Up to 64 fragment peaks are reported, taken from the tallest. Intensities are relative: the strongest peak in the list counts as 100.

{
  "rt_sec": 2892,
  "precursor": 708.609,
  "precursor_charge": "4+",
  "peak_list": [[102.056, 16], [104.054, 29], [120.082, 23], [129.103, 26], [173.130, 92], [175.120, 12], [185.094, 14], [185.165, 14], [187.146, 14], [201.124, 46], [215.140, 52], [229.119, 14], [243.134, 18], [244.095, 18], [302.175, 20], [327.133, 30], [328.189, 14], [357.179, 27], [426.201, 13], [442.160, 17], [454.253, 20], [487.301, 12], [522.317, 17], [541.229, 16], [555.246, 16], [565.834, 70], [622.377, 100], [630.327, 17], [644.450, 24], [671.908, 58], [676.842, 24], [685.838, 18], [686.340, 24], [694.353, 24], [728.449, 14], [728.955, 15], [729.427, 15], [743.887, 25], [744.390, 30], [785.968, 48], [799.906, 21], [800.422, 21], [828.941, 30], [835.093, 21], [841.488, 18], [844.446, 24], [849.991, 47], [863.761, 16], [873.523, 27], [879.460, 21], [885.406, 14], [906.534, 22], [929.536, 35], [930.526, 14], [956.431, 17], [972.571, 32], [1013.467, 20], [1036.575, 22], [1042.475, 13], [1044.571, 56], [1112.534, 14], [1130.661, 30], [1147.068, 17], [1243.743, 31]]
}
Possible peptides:
  EISPLEEEFTGLVFKVQANMDAAHR, 0.90
Monoisotopic mass: 2830.3960 Da | Backbone bonds with an ion: 11 of 24 | Protein match: Peptide chain release factor 3 (prfC, A0A4P6HGU9) | Location: 293-317 | Precursor neutral mass: 2830.407 Da | Residues the ladder does not order: E1-I2, S3-F9, F14-K15, A18-D21, A22-H24
Peak assignments: 215.140: a2+, 828.941: y15++, 744.390: y13++ iso1, 104.054: imm. M, 743.887: y13++, 694.353: y12++, 686.340: y12-NH3++ iso1, 120.082: imm. F, 879.460: y16++, 800.422: y14++, 1013.467: y9+, 454.253: y4+, 302.175: a3+, 243.134: b2+, 685.838: y12-NH3++, 102.056: a1+, 863.761: y23+++, 885.406: y8+, 1112.534: y10+, 175.120: y1+

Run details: The sample: material: cells; genotype: wild type; treatment: electron donor: ethanol; dose: 20 mM; medium: sulfate basal medium with cobalt and vitamin B12; time: mid-exponential phase. Peptides were produced with trypsin as the protease. Acquisition details: instrument Orbitrap Exploris 480, fragmentation HCD.